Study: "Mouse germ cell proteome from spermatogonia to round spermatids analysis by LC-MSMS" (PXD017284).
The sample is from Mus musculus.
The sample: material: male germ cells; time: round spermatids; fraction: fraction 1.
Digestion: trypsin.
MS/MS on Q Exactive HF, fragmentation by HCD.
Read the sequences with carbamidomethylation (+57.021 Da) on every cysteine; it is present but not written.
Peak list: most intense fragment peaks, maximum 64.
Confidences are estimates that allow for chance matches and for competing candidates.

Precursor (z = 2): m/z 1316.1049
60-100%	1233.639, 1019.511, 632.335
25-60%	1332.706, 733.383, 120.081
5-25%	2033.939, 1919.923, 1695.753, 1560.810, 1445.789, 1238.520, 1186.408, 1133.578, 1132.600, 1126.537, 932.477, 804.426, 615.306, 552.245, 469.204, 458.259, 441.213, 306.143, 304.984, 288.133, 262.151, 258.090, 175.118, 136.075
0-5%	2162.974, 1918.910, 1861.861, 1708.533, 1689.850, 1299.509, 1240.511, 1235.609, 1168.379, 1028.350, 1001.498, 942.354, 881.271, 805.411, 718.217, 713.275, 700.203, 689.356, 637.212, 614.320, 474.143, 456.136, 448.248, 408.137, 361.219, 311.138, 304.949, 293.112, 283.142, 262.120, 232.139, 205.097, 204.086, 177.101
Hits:
* ASFYEDGGDEDIVTISQATPSSVSR - 0.99
Molecular formula: C111H171N29O45; Calculated monoisotopic mass: 2630.1984 Da; Precursor mass error: -1.2 ppm; Share of listed intensity explained: 81%; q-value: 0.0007; Protein match: NSFL1 cofactor p47 (Nsfl1c, Q9CZ44); Position in protein: 39-63; Measured neutral mass: 2630.195 Da; Specificity: one end was not made by the enzyme; Residues whose order the peaks leave open: A1-F3, G7-D9, P20-S21
Matched peaks: y1 (175.118), y2 (262.151), y3 (361.219), y4 (448.248), y6 (632.335), y7 (733.383), y8 (804.426), y9 (932.477), y10 (1019.511), y11 (1132.600), y12 (1233.639), y13 (1332.706), y14 (1445.789), y15 (1560.810), y16 (1689.850), y19 (1918.910), y20 (2033.939), y21 (2162.974), b3 (306.143), b4 (469.204), b6 (713.275), b9 (942.354), b11 (1186.408), b12 (1299.509), y6-18 (614.320), y6-17 (615.306), y10-18 (1001.498), b3-18 (288.133), a4 (441.213), int(FY-28) (283.142), int(YE) (293.112), int(FY) (311.138), int(YED) (408.137), immonium F (120.081), immonium Y (136.075), y19 M+1 (1919.923)